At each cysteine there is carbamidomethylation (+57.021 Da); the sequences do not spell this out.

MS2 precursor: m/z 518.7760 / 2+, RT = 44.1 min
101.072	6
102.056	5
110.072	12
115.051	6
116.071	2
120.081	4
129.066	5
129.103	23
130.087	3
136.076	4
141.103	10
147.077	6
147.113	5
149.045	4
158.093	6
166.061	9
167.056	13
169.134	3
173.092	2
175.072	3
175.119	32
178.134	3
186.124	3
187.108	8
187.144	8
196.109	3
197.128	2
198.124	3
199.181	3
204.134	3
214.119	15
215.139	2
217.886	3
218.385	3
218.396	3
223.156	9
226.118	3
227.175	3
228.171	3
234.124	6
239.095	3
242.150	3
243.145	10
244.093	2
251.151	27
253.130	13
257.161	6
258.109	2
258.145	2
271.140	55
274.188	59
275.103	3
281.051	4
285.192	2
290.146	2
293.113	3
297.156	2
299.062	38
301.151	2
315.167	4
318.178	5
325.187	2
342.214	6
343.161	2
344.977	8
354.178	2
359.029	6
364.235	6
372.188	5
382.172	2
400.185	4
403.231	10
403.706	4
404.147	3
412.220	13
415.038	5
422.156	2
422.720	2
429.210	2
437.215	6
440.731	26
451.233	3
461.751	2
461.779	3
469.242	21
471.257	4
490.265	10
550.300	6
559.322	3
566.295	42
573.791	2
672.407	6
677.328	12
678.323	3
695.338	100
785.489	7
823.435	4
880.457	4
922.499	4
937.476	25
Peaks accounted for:
175.12 → y1 +R
274.19 → y2 +V
403.23 → y3 +E
566.30 → y4 +Y
695.34 → y5 +E
937.48 → y6 +K[GG]
469.24 → y6 2+
342.21 → b2 +VK[GG]
471.26 → b3 +E
158.09 → y1-NH3
257.16 → y2-NH3
677.33 → y5-H2O
325.19 → b2-NH3
404.15 → EYE-H2O internal
422.16 → EYE internal
102.06 → imm(E)
136.08 → imm(Y)
Suggested sequence: VK[GG]EYEVR
Confidence: near certain
Lower-ranked matches: n/a
Modified residues: a diglycine remnant of ubiquitin on K2
Calculated mass: 1035.5349 Da
Precursor error: +2.4 ppm
Matched intensity: 39%
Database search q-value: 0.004
From protein: Testis-specific Y-encoded-like protein 1 (TSPYL1, Q9H0U9)
Residues: 337-343
Taxon: Homo sapiens
Specificity: one end was not made by the enzyme
Order not shown by the fragments: none

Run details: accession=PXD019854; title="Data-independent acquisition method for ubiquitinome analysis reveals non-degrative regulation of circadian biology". The material is from Homo sapiens. Digest: trypsin. Instrument = Q Exactive; fragmentation = HCD.